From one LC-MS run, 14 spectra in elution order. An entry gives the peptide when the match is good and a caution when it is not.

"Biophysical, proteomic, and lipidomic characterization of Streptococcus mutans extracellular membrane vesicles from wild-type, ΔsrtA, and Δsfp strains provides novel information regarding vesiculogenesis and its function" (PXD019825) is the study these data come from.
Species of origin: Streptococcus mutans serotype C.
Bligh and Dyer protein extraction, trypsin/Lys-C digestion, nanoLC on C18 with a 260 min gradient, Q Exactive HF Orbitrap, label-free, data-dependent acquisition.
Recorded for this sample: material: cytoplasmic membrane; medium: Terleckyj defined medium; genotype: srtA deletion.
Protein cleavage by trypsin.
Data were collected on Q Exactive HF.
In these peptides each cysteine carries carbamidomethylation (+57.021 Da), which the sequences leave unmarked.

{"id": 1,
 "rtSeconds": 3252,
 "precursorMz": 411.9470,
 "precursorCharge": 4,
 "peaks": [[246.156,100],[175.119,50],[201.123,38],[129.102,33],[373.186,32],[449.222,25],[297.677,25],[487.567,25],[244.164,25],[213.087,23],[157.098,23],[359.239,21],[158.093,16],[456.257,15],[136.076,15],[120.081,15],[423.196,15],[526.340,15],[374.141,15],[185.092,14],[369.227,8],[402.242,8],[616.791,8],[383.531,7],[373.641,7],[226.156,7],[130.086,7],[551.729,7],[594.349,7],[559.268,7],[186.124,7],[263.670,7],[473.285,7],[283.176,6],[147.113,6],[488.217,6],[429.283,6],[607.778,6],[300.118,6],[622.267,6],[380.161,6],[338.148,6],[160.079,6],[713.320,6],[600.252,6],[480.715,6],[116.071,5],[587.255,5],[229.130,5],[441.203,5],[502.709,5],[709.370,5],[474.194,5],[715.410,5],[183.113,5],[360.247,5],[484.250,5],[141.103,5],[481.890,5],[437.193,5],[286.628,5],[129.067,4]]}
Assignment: not identified

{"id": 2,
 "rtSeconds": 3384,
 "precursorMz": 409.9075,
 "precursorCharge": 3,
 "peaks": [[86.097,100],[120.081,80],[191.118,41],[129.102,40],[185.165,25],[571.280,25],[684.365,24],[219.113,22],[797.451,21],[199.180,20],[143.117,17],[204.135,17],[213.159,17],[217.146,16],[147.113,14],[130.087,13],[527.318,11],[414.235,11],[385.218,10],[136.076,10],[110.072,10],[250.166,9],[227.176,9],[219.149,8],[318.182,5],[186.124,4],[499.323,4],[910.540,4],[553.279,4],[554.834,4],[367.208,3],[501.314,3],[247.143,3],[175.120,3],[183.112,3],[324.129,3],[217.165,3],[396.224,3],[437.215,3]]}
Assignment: KGFFARLFGGK (25%)
Explained peaks: 147.113 y1, 204.135 y2, 367.208 y10+++, 186.124 b2, 129.102 y1-H2O, 130.087 y1-NH3, 318.182 LFG internal, 86.097 imm(L/I), 120.081 imm(F)

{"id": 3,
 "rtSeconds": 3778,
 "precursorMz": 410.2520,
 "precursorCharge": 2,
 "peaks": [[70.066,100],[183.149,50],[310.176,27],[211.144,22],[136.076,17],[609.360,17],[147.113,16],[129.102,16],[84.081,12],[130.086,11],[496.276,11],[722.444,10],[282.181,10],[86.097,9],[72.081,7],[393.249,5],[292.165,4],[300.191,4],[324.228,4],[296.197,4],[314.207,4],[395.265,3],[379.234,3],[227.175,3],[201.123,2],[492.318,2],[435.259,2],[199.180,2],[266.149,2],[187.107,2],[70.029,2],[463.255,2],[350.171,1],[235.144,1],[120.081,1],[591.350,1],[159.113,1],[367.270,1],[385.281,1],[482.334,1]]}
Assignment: no reliable match

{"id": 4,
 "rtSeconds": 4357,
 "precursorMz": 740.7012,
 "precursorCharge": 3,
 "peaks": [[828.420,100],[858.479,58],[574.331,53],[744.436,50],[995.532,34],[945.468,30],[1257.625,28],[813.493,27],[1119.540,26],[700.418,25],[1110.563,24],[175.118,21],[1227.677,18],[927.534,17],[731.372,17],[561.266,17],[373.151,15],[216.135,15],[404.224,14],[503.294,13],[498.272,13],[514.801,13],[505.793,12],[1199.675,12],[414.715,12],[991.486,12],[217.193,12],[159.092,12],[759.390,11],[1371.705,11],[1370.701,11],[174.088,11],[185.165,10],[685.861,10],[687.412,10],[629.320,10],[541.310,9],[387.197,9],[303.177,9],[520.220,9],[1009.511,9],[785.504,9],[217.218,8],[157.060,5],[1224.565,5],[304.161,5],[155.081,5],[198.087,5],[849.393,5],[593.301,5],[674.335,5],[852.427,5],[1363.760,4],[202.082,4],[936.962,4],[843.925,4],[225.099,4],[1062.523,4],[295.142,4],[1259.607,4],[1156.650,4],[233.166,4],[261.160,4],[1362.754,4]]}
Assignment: not identified
Some peaks fit a peptide that may have been co-isolated: NSKGEWFLFDHNGIAVTGAR/3 at m/z 740.37, with 175.118 y1, 202.082 b2, 303.177 y3, 387.197 b4, 404.224 y4, 503.294 y5, 574.331 y6, 687.412 y7, 744.436 y8, 849.393 b7, 858.479 y9, 995.532 y10, 1110.563 y11, 1224.565 b10, 1257.625 y12

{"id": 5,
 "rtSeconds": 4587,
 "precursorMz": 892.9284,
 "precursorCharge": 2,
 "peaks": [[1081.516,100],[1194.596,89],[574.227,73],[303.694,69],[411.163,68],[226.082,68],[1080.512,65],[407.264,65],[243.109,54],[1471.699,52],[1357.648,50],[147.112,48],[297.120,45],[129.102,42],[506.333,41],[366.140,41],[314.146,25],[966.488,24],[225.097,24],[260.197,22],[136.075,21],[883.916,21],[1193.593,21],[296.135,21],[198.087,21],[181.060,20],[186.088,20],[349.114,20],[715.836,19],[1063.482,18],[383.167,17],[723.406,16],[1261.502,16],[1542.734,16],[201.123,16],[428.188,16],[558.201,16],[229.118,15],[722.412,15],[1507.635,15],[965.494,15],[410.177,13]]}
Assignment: unassigned
Some peaks fit a peptide that may have been co-isolated: QNANYIDNETDVFLK/2 at m/z 892.43, with 147.112 y1, 243.109 b2, 260.197 y2, 314.146 b3, 407.264 y3, 428.188 b4, 506.333 y4, 722.412 y6, 965.494 y8

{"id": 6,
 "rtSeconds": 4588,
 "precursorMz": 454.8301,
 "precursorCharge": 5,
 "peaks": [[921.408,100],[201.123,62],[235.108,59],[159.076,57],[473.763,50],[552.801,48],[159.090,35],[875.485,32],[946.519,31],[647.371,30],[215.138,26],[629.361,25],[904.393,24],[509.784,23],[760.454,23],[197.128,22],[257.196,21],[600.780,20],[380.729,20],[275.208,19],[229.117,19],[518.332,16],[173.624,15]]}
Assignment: no reliable match

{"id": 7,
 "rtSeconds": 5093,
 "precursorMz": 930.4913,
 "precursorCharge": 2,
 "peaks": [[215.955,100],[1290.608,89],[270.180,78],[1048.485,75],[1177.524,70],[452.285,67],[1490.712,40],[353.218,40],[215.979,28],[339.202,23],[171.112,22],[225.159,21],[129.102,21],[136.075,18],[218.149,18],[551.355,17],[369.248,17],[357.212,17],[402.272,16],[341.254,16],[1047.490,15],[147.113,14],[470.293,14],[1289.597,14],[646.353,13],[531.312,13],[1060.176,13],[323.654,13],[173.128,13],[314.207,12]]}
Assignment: unidentified

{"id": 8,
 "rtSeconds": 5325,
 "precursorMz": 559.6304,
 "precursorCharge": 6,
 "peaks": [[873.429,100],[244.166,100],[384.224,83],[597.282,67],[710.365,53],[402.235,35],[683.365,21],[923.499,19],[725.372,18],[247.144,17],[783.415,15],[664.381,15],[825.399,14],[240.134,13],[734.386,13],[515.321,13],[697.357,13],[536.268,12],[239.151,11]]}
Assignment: not identified

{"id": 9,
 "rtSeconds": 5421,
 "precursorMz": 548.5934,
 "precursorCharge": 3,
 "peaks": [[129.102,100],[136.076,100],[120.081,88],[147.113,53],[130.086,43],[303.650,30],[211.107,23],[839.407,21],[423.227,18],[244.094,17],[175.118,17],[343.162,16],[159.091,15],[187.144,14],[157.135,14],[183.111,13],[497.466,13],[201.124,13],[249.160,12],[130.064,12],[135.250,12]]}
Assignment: no reliable match

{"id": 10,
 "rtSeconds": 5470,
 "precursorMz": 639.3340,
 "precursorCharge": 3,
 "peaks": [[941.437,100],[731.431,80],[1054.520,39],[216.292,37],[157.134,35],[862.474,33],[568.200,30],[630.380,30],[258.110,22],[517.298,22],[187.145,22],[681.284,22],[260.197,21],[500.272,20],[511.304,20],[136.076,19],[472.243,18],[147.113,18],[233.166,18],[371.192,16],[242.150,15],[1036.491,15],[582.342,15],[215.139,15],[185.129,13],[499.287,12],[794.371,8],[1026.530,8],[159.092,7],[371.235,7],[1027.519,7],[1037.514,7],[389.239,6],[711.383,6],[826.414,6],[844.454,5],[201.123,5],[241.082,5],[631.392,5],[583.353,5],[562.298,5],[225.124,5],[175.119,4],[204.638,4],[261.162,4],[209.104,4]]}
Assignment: not identified

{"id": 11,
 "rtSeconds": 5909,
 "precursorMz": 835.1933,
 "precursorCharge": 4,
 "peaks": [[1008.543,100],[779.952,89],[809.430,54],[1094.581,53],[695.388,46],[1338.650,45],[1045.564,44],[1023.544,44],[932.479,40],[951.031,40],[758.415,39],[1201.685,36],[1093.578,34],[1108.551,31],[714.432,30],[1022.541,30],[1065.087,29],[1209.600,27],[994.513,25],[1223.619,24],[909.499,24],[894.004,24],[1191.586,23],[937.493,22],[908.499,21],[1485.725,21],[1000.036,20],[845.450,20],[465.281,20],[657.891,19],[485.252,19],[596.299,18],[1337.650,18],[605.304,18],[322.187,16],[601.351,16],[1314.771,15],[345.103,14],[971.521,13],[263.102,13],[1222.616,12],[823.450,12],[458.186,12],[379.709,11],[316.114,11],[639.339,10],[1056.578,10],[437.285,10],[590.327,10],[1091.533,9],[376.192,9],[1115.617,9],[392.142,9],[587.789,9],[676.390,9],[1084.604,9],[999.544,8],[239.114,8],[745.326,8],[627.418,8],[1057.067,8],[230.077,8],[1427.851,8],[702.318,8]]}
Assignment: no confident match
Some peaks fit a peptide that may have been co-isolated: ALFDEANVNPIYFR/2 at m/z 834.92, with 322.187 y2, 485.252 y3, 695.388 y5, 809.430 y6, 908.499 y7, 1022.541 y8, 1093.578 y9, 1222.616 y10, 1337.650 y11

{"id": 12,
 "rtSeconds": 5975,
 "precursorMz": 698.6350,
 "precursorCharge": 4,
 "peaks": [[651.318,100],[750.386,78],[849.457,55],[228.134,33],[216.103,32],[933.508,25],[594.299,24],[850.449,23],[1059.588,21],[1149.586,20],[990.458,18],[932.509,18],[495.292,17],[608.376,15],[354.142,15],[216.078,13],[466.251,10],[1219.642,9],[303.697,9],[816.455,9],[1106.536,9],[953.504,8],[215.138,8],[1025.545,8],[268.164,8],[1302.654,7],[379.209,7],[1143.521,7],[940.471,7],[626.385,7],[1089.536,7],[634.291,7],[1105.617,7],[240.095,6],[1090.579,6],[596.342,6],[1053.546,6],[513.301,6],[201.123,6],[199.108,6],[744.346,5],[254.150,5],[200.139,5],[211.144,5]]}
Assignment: unknown

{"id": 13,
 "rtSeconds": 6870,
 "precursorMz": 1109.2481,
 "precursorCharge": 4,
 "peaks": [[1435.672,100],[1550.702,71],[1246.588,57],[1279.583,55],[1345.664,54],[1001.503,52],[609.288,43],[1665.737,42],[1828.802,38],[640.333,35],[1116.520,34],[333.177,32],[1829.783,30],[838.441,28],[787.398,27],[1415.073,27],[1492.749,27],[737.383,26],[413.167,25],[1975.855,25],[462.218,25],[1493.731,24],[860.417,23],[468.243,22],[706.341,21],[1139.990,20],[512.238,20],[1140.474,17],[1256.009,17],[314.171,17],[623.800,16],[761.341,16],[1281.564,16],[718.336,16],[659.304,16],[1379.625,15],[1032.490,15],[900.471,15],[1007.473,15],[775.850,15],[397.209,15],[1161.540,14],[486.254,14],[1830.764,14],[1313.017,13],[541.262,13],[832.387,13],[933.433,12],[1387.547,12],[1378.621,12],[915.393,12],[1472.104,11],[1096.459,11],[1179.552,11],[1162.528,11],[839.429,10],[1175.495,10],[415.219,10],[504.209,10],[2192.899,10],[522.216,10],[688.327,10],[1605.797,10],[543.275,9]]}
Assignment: unknown
Some peaks fit a peptide that may have been co-isolated: AIETAGYKPGEEVFLGFDCASSEFYDNGVYDYTKFEGEK/4 at m/z 1109.00, with 314.171 b3, 333.177 y3, 415.219 b4, 462.218 y4, 486.254 b5, 543.275 b6, 609.288 y5, 706.341 b7, 737.383 y6, 1116.520 y9, 1246.588 b12, 1279.583 y10, 1345.664 b13, 1435.672 y12

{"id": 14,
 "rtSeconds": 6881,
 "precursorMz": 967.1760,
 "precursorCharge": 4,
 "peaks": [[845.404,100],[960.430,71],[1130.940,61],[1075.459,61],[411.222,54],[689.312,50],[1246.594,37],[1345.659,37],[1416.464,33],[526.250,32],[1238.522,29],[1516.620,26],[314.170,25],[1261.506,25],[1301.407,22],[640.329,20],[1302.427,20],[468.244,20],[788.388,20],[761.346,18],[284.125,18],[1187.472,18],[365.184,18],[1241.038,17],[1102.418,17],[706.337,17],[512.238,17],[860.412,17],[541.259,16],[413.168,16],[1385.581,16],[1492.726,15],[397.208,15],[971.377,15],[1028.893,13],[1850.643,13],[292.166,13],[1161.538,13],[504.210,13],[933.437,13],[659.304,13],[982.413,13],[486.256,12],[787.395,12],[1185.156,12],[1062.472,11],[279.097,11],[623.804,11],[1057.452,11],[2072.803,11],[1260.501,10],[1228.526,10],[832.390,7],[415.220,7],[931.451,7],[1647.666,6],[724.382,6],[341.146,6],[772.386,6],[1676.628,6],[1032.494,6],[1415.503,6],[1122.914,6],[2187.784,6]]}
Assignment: no reliable match